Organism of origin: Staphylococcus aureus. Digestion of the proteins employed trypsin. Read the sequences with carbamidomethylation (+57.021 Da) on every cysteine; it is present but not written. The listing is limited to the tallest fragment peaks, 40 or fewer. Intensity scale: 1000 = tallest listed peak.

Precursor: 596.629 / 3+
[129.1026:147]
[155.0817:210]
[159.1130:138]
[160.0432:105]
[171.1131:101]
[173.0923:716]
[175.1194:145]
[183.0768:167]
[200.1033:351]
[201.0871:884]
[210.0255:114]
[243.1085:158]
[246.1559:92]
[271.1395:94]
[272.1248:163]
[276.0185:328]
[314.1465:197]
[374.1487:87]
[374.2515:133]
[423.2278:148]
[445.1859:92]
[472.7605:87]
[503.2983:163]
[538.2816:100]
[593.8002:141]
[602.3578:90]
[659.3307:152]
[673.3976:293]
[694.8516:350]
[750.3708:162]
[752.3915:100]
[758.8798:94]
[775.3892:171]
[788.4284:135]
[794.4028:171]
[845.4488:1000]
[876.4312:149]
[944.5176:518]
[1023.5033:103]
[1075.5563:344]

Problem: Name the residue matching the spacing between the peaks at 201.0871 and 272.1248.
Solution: Spacing 71.0377 -> alanine (A), residue mass 71.0371.

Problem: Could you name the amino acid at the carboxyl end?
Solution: Arginine (R)

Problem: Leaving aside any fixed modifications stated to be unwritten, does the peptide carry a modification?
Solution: No modification to report.

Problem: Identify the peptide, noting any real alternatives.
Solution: AEAQANQMVGDAVEKAR
Estimated confidence: firm

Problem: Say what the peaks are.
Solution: 171.11 -> internal AV, 173.09 -> a2, 175.12 -> y1, 183.08 -> b2-H2O, 200.10 -> internal AQ, 201.09 -> b2, 243.11 -> internal NQ, 246.16 -> y2, 271.14 -> internal AQA, 272.12 -> b3, 314.15 -> internal QAN, 374.15 -> internal NQM, 374.25 -> y3, 423.23 -> y8^2, 445.19 -> internal ANQM, 472.76 -> y9^2, 503.30 -> y4, 538.28 -> y10^2, 593.80 -> y11-NH3^2, 602.36 -> y5, 659.33 -> y12^2, 673.40 -> y6, 694.85 -> y13^2, 750.37 -> y14-NH3^2, 758.88 -> y14^2, 788.43 -> y7, 794.40 -> y15^2, 845.45 -> y8, 944.52 -> y9, 1075.56 -> y10

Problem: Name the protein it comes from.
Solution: Cell division protein DivIVA (TMSFP482_10780, A0A5S9I3V9), residues 96 to 112 (shared; other genes: 4).

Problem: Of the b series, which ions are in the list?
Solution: b2 and b3.

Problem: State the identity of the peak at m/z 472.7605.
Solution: The signal at m/z 472.7605 corresponds to y9^2, namely the last 9 residues (VGDAVEKAR), charge 2+.